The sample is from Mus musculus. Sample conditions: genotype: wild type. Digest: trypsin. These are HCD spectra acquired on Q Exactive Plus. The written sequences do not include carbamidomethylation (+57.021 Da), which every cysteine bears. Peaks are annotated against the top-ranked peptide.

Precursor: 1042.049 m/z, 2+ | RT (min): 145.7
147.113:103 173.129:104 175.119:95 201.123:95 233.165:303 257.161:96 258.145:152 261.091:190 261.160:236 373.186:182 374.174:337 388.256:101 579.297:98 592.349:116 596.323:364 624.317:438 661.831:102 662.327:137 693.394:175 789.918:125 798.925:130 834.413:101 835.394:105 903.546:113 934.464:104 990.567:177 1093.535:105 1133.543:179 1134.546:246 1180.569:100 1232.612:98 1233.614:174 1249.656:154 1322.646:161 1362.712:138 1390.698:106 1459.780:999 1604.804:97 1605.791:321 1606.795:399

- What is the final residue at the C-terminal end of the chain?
  The residue is lysine (K).

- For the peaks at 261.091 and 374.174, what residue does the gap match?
  Subtraction gives 113.083, which matches the residue mass of leucine or isoleucine (L/I) (113.084).

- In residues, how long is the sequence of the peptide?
  Residue count: 19.

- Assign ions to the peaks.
  147.11 y1+
388.26 y3+
592.35 y5+
693.39 y6+
990.57 y9+
1249.66 y12+
1459.78 y14+
798.93 y15++
261.09 b2+
374.17 b3+
624.32 b5+
1093.54 b10+
1180.57 b11+
1390.70 b13+
257.16 y2-H2O+
258.15 y2-NH3+
1232.61 y12-NH3+
789.92 y15-H2O++
596.32 a5+
1362.71 a13+
233.17 internal FL-CO
261.16 internal FL

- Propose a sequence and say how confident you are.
  MELLHPLGSDSPITGFLQK - 0.99

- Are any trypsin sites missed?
  None.

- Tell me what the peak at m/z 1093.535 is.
  m/z 1093.535 corresponds to b10+, i.e. the first 10 residues (MELLHPLGSD), charge 1+.

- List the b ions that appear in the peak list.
  b2, b3, b5, b10, b11 and b13.

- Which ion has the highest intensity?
  Ion y14+ is the peak at m/z 1459.780: the last 14 residues (PLGSDSPITGFLQK), charge 1+.